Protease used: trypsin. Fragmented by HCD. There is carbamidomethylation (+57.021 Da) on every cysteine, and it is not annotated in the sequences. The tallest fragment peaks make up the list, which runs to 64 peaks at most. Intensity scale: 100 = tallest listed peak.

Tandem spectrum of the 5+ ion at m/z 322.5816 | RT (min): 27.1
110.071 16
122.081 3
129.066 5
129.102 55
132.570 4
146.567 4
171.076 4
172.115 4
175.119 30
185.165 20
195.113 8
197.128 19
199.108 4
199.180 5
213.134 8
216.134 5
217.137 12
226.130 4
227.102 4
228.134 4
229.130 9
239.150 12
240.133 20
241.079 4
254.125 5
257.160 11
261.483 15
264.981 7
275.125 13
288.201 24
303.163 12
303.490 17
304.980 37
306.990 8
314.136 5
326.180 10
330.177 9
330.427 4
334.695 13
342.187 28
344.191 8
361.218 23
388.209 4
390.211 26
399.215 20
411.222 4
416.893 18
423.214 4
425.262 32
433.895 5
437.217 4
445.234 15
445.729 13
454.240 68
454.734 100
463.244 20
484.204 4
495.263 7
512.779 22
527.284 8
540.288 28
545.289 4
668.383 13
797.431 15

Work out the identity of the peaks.
y1 +R 175.119, y2 +L 288.201, y3 +H 425.262, y3^2+ 213.134, y4 +D 540.288, y5 +K 668.383, y5^2+ 334.695, y6 +E 797.431, y6^2+ 399.215, y7^2+ +Q 463.244, y8^2+ +V 512.779, y8^3+ 342.187, b2 +KQ 257.160, b3 +S 344.191, y6-H2O^2+ 390.211, y7-NH3^2+ 454.734, b2-H2O 239.150, b2-NH3 240.133, b3-H2O 326.180, b4-H2O 454.240, int(VQ) 228.134, immonium H 110.071

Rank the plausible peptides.
KQSQLVQEKDHLR (confidence 0.99)

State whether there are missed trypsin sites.
The count is 2, after K1 and K9.

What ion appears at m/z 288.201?
m/z 288.201 is labelled y2, which refers to the last 2 residues (LR), charge 1+.

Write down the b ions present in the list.
b2 and b3.